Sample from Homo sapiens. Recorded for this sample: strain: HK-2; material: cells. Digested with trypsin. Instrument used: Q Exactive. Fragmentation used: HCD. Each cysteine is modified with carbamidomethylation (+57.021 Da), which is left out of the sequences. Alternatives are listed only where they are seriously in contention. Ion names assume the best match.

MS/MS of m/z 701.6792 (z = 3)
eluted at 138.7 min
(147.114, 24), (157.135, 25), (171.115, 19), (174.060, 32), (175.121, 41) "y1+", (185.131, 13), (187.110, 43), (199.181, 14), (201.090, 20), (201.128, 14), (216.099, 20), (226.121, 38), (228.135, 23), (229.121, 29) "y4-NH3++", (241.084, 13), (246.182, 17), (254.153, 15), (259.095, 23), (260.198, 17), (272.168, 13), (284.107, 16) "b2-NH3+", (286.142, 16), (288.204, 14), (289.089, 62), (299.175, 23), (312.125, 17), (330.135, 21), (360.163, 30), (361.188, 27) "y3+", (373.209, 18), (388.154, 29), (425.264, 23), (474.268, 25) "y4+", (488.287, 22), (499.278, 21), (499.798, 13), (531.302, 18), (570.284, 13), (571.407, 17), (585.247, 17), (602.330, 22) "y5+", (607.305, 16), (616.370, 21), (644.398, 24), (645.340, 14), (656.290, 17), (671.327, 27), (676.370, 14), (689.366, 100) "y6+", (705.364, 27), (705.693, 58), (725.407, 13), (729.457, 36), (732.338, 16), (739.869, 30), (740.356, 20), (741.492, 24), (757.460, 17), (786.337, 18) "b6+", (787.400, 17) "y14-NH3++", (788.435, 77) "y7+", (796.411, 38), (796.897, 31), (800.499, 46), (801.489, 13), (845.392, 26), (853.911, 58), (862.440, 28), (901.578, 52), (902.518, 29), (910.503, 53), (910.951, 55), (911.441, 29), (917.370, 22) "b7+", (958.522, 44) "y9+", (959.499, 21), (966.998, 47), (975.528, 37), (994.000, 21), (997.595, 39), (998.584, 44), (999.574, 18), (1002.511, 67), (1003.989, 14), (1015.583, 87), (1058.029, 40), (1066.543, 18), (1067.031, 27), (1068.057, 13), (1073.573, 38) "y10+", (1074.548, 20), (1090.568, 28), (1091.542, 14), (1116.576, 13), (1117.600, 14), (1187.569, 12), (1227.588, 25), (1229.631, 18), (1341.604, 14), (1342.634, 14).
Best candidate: WNPDCLMIDGLVSQLGER
Probability: 99%
Modifications: only the fixed ones | Calculated monoisotopic mass: 2101.9925 Da | Error: +11.1 ppm | Explained intensity: 17% | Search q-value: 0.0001 | Source protein: Protein ELYS (AHCTF1, Q8WYP5) | Residues: 718-735 | Species: Homo sapiens | Neutral mass: 2102.016 Da
Probably mixed in: MALIQM[Oxidation]GSVEEAVQALIDLHNHDLGENHHLR [z=5] - 288.204 [y2+], 425.264 [y3+], 676.370 [y5+], 862.440 [y7+], 975.528 [y8+]